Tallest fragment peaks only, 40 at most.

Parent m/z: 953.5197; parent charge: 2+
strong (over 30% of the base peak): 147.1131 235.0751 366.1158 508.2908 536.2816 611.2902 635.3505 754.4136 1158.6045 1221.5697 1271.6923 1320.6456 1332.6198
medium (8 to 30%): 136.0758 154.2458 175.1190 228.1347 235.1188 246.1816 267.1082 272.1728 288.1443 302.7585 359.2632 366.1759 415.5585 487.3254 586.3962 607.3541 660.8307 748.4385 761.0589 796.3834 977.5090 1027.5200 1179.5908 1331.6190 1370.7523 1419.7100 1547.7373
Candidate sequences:
1. VGIEHVLNDEDVVQIVK	99%
Chemical formula: C84H140N22O28
Theoretical neutral mass: 1905.0207 Da
Precursor error: +2.2 ppm
Explained intensity: 72%
Bonds covered: 11 of 16
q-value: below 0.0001
Organism: Drosophila melanogaster
Observed mass: 1905.025 Da
Order taken from the database: V1-E4, N8-D9, E10-D11
Fragment ions: 147.1131 [y1] | 246.1816 [y2] | 359.2632 [y3] | 487.3254 [y4] | 586.3962 [y5] | 1158.6045 [y10] | 1271.6923 [y11] | 1370.7523 [y12] | 754.4136 [y13 2+] | 536.2816 [b5] | 635.3505 [b6] | 748.4385 [b7] | 977.5090 [b9] | 1221.5697 [b11] | 611.2902 [b11 2+] | 1320.6456 [b12] | 660.8307 [b12 2+] | 1419.7100 [b13] | 1027.5200 [y9-NH3] | 508.2908 [a5] | 607.3541 [a6] | 228.1347 [int(LN)] | 267.1082 [int(EH)] | 366.1759 [int(EHV)]

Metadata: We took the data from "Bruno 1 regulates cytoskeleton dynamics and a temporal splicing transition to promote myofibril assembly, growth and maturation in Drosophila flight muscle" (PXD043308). The analysed material came from Drosophila melanogaster. Sample conditions: material: flight muscle. The protein sample was treated with trypsin for digestion. Mass spectrometer: Q Exactive HF. Fragmentation method: HCD.